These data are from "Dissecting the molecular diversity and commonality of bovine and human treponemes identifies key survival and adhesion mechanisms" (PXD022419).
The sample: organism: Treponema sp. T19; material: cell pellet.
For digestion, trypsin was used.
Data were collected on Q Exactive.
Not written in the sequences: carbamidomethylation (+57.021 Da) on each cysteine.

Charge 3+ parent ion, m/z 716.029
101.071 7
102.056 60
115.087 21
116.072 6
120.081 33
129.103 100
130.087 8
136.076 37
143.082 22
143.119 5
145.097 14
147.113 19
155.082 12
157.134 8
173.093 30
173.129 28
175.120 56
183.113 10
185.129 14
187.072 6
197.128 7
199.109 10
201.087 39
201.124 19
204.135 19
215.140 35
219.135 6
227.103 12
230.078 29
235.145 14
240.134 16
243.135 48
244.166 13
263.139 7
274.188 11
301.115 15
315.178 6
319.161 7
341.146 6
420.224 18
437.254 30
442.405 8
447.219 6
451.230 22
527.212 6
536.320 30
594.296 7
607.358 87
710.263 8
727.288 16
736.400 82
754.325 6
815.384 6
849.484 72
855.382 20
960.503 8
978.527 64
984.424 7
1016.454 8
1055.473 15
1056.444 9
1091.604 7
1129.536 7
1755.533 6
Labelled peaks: 175.12 y1; 274.19 y2; 437.25 y3; 536.32 y4; 607.36 y5; 736.40 y6; 849.48 y7; 978.53 y8; 1091.60 y9; 201.09 b2; 855.38 b8; 984.42 b9; 1055.47 b10; 420.22 y3-NH3; 173.09 a2; 157.13 internal AL-CO; 185.13 internal AL; 187.07 internal GE; 199.11 internal PE-CO; 215.14 internal LE-CO; 227.10 internal PE; 235.15 internal VY-CO; 243.14 internal LE; 263.14 internal VY; 301.12 internal ENG; 341.15 internal PEN; 527.21 internal PENGE; 102.06 E immonium; 136.08 Y immonium
Suggested sequence: AEKPENGEEALELEAVYVR [very high, 99%]
Elemental formula: C93H148N24O34
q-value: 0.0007
Measured neutral mass: 2145.065 Da
Order not shown by the fragments: A1-E2, K3-E8